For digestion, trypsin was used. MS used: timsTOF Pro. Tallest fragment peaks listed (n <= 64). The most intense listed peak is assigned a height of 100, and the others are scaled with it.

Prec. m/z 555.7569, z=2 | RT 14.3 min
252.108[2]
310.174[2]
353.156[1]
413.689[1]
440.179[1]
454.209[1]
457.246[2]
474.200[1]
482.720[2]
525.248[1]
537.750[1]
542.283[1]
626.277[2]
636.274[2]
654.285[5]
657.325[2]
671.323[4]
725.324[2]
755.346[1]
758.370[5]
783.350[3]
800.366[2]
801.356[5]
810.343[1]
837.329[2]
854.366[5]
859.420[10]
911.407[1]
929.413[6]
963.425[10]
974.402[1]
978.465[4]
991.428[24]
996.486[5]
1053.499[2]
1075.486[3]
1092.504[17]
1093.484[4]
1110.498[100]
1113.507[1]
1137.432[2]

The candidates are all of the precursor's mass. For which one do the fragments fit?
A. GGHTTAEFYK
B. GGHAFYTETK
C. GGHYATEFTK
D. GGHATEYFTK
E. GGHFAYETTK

A, peptide GGHTTAEFYK.

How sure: high, 90%
Fragment ions:
310.174: y2
457.246: y3
657.325: y5
758.370: y6
859.420: y7
996.486: y8
1053.499: y9
252.108: b3
353.156: b4
454.209: b5
525.248: b6
654.285: b7
801.356: b8
482.720: b9++
978.465: y8-H2O
636.274: b7-H2O
783.350: b8-H2O
440.179: int(EFY)